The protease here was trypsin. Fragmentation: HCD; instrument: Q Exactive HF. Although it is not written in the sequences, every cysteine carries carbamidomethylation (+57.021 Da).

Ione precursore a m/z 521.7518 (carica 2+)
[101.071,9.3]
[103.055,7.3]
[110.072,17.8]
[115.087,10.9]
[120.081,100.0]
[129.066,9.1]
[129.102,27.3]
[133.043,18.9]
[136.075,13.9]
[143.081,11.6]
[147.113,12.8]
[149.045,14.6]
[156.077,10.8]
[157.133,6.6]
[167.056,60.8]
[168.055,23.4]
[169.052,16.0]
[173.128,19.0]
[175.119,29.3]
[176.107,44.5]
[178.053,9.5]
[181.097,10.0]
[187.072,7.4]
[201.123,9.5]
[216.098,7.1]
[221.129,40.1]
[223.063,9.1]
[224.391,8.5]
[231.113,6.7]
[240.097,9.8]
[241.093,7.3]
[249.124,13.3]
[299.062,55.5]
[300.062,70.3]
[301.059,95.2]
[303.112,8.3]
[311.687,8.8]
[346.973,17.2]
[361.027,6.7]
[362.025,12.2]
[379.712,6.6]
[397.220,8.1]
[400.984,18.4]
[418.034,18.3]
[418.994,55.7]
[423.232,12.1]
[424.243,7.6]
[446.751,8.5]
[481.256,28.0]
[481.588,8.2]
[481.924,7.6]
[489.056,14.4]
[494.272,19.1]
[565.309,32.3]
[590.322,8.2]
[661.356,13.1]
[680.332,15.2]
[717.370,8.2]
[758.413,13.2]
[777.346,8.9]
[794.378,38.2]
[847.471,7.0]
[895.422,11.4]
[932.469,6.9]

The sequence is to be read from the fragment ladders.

The precursor m/z of 521.7518 at charge 2+ translates to a neutral mass of 1041.489 Da.

y ions: C-terminus first, starting mass water plus a proton (19.018):
y1 175.119: +156.101 = R
y3 423.232: +248.113 = tentatively F + T, order unknown
y4 494.272: +71.040 = A
y5 565.309: +71.037 = A
y6 680.332: +115.023 = D
y7 794.378: +114.046 = N
y8 895.422: +101.044 = T
Subtracting the last y ion from MH+: 147.07 = F

Together the steps give FTNDAA[gap 248.113]R, with each open stretch written as its mass.

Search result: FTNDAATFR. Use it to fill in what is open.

248.113 Da is TF, whose residues add up to 248.116.
The peptide's calculated mass is 1041.488 Da.

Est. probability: 99%
Identified fragments: 120.081 is imm F, 221.129 is a2+, 794.378 is y7+, 565.309 is y5+, 175.119 is y1+, 494.272 is y4+, 680.332 is y6+, 249.124 is b2+, 423.232 is y3+, 895.422 is y8+, 777.346 is y7-NH3+, 231.113 is b2-H2O+